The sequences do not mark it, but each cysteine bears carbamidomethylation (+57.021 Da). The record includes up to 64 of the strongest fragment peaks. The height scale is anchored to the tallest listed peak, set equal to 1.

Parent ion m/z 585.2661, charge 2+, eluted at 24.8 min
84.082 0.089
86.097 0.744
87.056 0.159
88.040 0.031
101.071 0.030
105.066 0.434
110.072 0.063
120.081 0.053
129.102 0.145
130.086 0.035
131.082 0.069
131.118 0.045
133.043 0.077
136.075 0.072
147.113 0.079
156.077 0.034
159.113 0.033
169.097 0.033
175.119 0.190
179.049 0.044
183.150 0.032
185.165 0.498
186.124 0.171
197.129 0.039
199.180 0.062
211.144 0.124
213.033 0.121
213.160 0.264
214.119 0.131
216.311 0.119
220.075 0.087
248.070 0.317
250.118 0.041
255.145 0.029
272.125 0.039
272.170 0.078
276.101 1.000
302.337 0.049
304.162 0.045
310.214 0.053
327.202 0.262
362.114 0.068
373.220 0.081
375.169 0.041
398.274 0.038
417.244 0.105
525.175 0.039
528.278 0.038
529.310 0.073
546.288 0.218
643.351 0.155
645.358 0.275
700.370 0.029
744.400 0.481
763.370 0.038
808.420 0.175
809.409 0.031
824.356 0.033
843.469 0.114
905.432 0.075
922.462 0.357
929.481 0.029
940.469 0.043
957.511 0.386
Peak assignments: imm L/I = 86.097, imm N = 87.056, imm C(cam) = 133.043, imm Y = 136.075, y1 = 175.119, a2 = 220.075, b2 = 248.070, y2 = 304.162, b3 = 362.114, y3 = 417.244, b4 = 525.175, y4-H2O = 528.278, y4 = 546.288, y5 = 645.358, y6 = 808.420, y7-NH3 = 905.432, y7 = 922.462
Proposed peptide: SCNYVELER (confidence 0.99)
Mods: only the fixed ones
Formula: C48H76N14O18S
Intensity explained: 34%
Bond coverage: 7 of 8
Neutral mass: 1168.518 Da
Residues the ladder does not order: S1-C2
Likely co-fragmented peptide: IVNVTNGVTPR [z=2] - b2 = 213.160, y2 = 272.170, b3 = 327.202, y3 = 373.220, y5 = 529.310, y6 = 643.351, y7 = 744.400, y8 = 843.469, y9 = 957.511

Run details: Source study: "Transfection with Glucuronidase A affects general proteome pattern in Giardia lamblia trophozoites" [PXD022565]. The sample was taken from Giardia duodenalis assemblage B. Sample conditions: strain: WBC6; material: trophozoites; genotype: wild type (untransfected); medium: modified TYI-S-33. The peptides come from proteins digested with trypsin. Peptides were fragmented with HCD and the spectra were recorded on Q Exactive HF.